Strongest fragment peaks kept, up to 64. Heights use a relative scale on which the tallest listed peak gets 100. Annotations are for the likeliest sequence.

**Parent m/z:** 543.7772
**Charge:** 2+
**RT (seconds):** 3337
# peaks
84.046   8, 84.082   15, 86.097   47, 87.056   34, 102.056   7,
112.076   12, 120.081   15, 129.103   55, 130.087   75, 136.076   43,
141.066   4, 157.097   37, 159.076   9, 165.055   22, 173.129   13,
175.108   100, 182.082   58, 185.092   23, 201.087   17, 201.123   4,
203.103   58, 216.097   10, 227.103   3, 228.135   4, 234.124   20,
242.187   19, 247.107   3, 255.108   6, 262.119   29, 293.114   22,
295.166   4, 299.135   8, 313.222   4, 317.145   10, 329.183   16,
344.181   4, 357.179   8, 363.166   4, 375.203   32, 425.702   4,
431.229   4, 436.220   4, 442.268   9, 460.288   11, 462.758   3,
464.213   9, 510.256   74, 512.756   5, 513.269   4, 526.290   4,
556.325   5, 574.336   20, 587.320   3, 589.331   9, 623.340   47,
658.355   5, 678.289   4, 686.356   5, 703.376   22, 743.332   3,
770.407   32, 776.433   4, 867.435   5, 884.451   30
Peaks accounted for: y1 at 182.082, y4 at 510.256, y5 at 623.340, y6 at 770.407, y7 at 884.451, b2 at 203.103, b3 at 317.145, b4 at 464.213, b7 at 776.433, y2-H2O at 293.114, y7-NH3 at 867.435, b2-H2O at 185.092, b3-H2O at 299.135, a2 at 175.108, a4 at 436.220, AE internal at 201.087, TN internal at 216.097, NF-CO internal at 234.124, IK internal at 242.187, NF internal at 262.119, IKA internal at 313.222, KAE internal at 329.183, TNF internal at 363.166, NFI internal at 375.203, IKAE internal at 442.268, imm. E-H2O at 84.046, imm. K-NH3 at 84.082, imm. L/I at 86.097, imm. N at 87.056, imm. E at 102.056, imm. F at 120.081, imm. Y at 136.076
Putative peptide: TTNFIKAEY
Confidence in the match: near certain
PTMs: none
Error: +0.5 ppm
Explained intensity: 68%
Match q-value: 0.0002
Protein match: Immunoglobulin mu Fc receptor (FCMR, O60667)
Residues: 64-72
Protein's organism: Homo sapiens
Precursor neutral mass: 1085.540 Da
Residues whose order the peaks leave open: K6-A7

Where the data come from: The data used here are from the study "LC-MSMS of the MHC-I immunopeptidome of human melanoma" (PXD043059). The sample material stems from Homo sapiens. Conditions of this sample: extract: MHC class I immunoprecipitated peptides. Protease: none. Tandem mass spectra were obtained on orbitrap.